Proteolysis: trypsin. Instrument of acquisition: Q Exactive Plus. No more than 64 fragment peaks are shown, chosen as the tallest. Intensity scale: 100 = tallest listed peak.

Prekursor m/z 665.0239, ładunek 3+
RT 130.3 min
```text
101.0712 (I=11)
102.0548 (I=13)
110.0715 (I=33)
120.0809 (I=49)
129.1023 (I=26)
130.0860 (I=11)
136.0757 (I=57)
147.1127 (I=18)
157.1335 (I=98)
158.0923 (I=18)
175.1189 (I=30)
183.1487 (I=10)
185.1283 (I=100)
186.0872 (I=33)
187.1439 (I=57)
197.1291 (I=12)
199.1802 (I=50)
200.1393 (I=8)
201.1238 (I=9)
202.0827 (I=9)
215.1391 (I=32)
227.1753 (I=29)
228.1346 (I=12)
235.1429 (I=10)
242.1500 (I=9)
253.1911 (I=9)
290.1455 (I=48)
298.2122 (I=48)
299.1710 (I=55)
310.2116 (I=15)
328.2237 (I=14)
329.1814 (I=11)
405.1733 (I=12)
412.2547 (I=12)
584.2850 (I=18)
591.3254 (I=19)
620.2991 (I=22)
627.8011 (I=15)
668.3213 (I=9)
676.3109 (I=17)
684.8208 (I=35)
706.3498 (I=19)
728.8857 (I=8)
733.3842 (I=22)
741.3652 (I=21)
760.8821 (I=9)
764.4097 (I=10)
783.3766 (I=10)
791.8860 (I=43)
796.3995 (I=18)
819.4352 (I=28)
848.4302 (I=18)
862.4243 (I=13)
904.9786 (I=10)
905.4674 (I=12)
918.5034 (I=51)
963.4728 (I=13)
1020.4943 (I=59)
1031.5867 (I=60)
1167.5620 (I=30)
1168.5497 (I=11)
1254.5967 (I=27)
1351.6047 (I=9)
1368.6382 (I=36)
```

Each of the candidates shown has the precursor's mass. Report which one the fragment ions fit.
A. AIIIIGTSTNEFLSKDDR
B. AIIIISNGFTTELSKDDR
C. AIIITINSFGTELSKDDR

Candidate C: AIIITINSFGTELSKDDR. Match counts for b and y ions: 10 for A, 12 for B and 20 for C.

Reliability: almost certain
Assignments: Imm-E (102.05); Imm-F (120.08); a2 (157.13); y1-NH3 (158.09); y1 (175.12); b2 (185.13); int. IT-CO (187.14); int. IT-H2O (197.13); int. II-CO (199.18); int. IN-CO (200.14); int. LS (201.12); int. NS (202.08); int. IT (215.14); int. II (227.18); int. IN (228.13); y2 (290.15); b3 (298.21); int. IIT-H2O (310.21); int. IIT (328.22); int. TIN (329.18); y3 (405.17); y10++ (584.29); y5 (620.30); y11++ (627.80); y12-NH3++ (676.31); y12++ (684.82); y6 (733.38); y13++ (741.37); y14-NH3++ (783.38); y14++ (791.89); y15++ (848.43); y7 (862.42); y16++ (904.98); y8 (963.47); y9 (1020.49); y10 (1167.56); y11 (1254.60); y12-NH3 (1351.60); y12 (1368.64)
Apparently also in the isolation window: NAIIVIDATPFR/2 at m/z 665.38, with b2 (186.09); b3 (299.17); b4 (412.25); y5 (591.33); y6 (706.35); y7 (819.44); y8 (918.50); y9 (1031.59)